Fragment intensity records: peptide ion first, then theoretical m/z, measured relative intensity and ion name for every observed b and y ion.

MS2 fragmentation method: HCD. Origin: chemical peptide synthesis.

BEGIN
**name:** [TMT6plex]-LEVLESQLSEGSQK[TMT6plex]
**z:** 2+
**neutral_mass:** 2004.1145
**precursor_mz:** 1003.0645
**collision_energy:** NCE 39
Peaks
343.254 | 36 b1
376.276 | 45 y1
472.297 | 100 b2
504.334 | 12 y2
571.365 | 49 b3
591.366 | 14 y3
648.388 | 36 y4
684.449 | 29 b4
777.430 | 12 y5
813.492 | 36 b5
864.462 | 28 y6
900.524 | 14 b6
977.547 | 15 y7
1028.583 | 10 b7
1141.667 | 8 b8
1192.637 | 13 y9
1321.680 | 10 y10
END

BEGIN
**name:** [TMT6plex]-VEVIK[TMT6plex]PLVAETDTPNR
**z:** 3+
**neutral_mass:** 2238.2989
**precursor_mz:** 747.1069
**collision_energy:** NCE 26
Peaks
175.119 | 4 y1
329.239 | 4 b1
386.215 | 2 y3
458.281 | 5 b2
487.262 | 59 y4
514.349 | 30 b5²⁺
557.350 | 3 b3
619.418 | 7 b7²⁺
668.952 | 14 b8²⁺
670.434 | 3 b4
703.337 | 5 y6
704.471 | 5 b9²⁺
768.992 | 10 b10²⁺
785.444 | 4 y12²⁺
819.516 | 2 b11²⁺
832.380 | 2 y7
841.986 | 3 y13²⁺
877.029 | 100 b12²⁺
891.520 | 5 y14²⁺
903.417 | 6 y8
927.553 | 8 b13²⁺
956.041 | 9 y15²⁺
1002.485 | 3 y9
1033.101 | 4 b15²⁺
1212.622 | 10 y11
END

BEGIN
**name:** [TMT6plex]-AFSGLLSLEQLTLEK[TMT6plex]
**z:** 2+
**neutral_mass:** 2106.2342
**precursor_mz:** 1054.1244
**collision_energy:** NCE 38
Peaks
301.207 | 66 b1
376.276 | 100 y1
448.276 | 30 b2
505.318 | 41 y2
535.308 | 28 b3
592.329 | 39 b4
618.402 | 25 y3
705.413 | 62 b5
719.450 | 29 y4
818.497 | 31 b6
832.534 | 16 y5
905.529 | 22 b7
960.593 | 11 y6
1089.635 | 7 y7
1147.656 | 14 b9
1202.719 | 6 y8
1275.715 | 7 b10
1289.751 | 7 y9
END

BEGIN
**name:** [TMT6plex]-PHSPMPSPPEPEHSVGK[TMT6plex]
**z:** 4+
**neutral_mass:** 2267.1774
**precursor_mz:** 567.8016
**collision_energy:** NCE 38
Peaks
232.645 | 8 b2²⁺
276.161 | 17 b3²⁺
324.687 | 38 b4²⁺
376.276 | 9 y1
378.732 | 10 y5²⁺
390.207 | 17 b5²⁺
403.554 | 3 y9³⁺
433.297 | 33 y2
435.905 | 19 y10³⁺
438.734 | 2 b6²⁺
443.253 | 4 y6²⁺
464.282 | 15 b2
491.780 | 28 y7²⁺
497.266 | 1 y12³⁺
532.366 | 16 y3
540.947 | 1 y13³⁺
551.314 | 37 b3
556.301 | 3 y8²⁺
604.827 | 22 y9²⁺
619.398 | 21 y4
648.367 | 3 b4
653.354 | 100 y10²⁺
696.870 | 10 y11²⁺
745.396 | 10 y12²⁺
756.457 | 7 y5
779.407 | 23 b5
810.916 | 2 y13²⁺
885.499 | 2 y6
963.492 | 2 b7
982.552 | 13 y7
1111.594 | 2 y8
1208.647 | 4 y9
END

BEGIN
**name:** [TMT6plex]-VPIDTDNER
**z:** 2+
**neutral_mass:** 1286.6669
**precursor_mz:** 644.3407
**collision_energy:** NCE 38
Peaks
175.119 | 32 y1
304.162 | 4 y2
329.239 | 100 b1
418.204 | 44 y3
426.291 | 2 b2
480.225 | 2 y8²⁺
533.231 | 2 y4
539.375 | 5 b3
634.279 | 30 y5
654.402 | 13 b4
749.306 | 4 y6
755.450 | 1 b5
862.390 | 2 y7
870.477 | 5 b6
959.443 | 41 y8
984.520 | 1 b7
1113.562 | 2 b8
END

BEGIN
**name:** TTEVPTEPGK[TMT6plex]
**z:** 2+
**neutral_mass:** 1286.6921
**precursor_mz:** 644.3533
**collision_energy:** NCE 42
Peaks
203.103 | 15 b2
332.145 | 14 b3
376.276 | 16 y1
433.297 | 12 y2
530.350 | 100 y3
659.393 | 8 y4
760.440 | 7 y5
857.493 | 23 y6
END

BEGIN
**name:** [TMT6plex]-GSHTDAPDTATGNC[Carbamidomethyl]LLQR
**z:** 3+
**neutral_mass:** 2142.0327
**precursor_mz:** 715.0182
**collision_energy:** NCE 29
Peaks
175.119 | 20 y1
256.145 | 10 b3²⁺
287.192 | 3 b1
303.178 | 10 y2
306.669 | 11 b4²⁺
364.182 | 100 b5²⁺
374.224 | 6 b2
399.701 | 60 b6²⁺
416.262 | 13 y3
448.227 | 12 b7²⁺
505.741 | 30 b8²⁺
511.283 | 16 b3
529.346 | 8 y4
556.265 | 11 b9²⁺
591.783 | 6 b10²⁺
612.330 | 5 b4
642.307 | 4 b11²⁺
670.818 | 3 b12²⁺
673.330 | 13 y12²⁺
689.376 | 13 y5
727.357 | 68 b5
727.839 | 2 b13²⁺
798.394 | 62 b6
803.419 | 15 y6
807.854 | 3 b14²⁺
860.441 | 60 y7
961.488 | 69 y8
1010.474 | 6 b8
1032.526 | 37 y9
1111.522 | 3 b9
1133.573 | 29 y10
1182.559 | 3 b10
1248.600 | 20 y11
1345.653 | 33 y12
1416.690 | 4 y13
1531.717 | 2 y14
END

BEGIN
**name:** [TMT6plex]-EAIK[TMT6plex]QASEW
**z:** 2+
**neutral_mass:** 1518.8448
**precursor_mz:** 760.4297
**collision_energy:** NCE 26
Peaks
205.097 | 2 y1
334.140 | 1 y2
359.213 | 13 b1
430.250 | 8 b2
450.800 | 8 b4²⁺
514.829 | 13 b5²⁺
543.334 | 10 b3
550.347 | 26 b6²⁺
593.863 | 24 b7²⁺
620.267 | 2 y5
658.385 | 100 b8²⁺
900.592 | 6 b4
977.525 | 13 y6
1028.651 | 3 b5
1090.609 | 7 y7
1099.688 | 2 b6
1161.646 | 16 y8
1186.720 | 3 b7
END

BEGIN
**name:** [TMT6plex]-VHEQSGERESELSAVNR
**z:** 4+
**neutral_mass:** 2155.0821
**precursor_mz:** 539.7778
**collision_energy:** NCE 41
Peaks
175.119 | 40 y1
233.652 | 43 b2²⁺
289.162 | 17 y2
298.174 | 16 b3²⁺
329.239 | 100 b1
362.203 | 14 b4²⁺
388.230 | 21 y3
459.267 | 31 y4
466.298 | 81 b2
499.909 | 5 b11³⁺
546.299 | 69 y5
595.340 | 27 b3
659.383 | 21 y6
673.837 | 15 y12²⁺
717.353 | 35 y13²⁺
749.360 | 25 b11²⁺
781.382 | 17 y14²⁺
788.426 | 7 y7
805.902 | 5 b12²⁺
845.903 | 9 y15²⁺
849.418 | 6 b13²⁺
875.458 | 11 y8
1004.501 | 5 y9
END

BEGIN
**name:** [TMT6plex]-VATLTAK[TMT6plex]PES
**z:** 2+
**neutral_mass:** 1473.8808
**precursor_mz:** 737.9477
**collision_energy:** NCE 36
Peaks
329.239 | 50 b1
332.145 | 11 y3
400.276 | 29 b2
501.323 | 29 b3
572.379 | 100 b7²⁺
614.407 | 21 b4
620.905 | 2 b8²⁺
685.426 | 32 b9²⁺
689.403 | 19 y4
715.455 | 23 b5
760.440 | 13 y5
786.492 | 17 b6
861.488 | 20 y6
974.572 | 10 y7
1075.620 | 11 y8
1143.750 | 2 b7
1146.657 | 20 y9
END